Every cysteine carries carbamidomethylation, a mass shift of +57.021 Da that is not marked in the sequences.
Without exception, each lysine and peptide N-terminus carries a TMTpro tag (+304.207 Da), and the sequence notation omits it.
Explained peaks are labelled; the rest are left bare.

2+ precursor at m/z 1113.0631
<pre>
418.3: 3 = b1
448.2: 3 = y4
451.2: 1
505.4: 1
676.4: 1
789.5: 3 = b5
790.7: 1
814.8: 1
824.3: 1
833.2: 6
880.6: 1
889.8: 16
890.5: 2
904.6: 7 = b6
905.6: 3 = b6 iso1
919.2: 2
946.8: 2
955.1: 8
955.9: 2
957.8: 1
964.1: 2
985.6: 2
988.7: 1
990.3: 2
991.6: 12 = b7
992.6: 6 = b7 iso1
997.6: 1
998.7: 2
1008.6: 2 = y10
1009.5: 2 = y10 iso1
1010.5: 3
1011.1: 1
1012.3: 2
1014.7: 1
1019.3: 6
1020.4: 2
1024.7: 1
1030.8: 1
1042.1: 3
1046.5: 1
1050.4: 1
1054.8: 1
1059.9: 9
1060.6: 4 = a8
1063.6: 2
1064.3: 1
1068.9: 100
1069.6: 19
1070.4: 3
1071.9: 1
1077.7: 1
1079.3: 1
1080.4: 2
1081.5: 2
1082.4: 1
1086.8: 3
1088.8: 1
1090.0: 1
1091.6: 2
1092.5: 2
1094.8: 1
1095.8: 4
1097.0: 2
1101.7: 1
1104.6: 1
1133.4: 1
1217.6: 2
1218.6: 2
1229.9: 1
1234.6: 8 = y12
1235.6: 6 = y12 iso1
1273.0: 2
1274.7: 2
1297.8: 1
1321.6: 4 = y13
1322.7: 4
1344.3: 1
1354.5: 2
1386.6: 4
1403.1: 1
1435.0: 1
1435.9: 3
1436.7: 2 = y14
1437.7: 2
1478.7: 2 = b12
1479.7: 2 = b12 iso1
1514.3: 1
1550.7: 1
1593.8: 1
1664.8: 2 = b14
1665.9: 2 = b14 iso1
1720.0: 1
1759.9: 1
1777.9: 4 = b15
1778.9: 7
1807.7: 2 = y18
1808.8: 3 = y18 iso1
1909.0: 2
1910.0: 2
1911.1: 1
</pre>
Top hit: ISGNLDSPEGGFDAIMQVA
ID confidence: 0.90
Lower-ranked matches: -
Formula: C90[13C]7H154N22[15N]2O33S | Calculated monoisotopic mass: 2224.1006 Da | Error: +4.9 ppm | Share of listed intensity explained: 21% | Cleavages seen: 8 of 18 | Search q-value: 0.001 | Termini: one end was not made by the enzyme

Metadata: This one is from Homo sapiens. The sample was digested using trypsin. Spectra were recorded on Orbitrap Fusion using CID fragmentation. Fragment masses are of low resolution, good to about 0.5 m/z.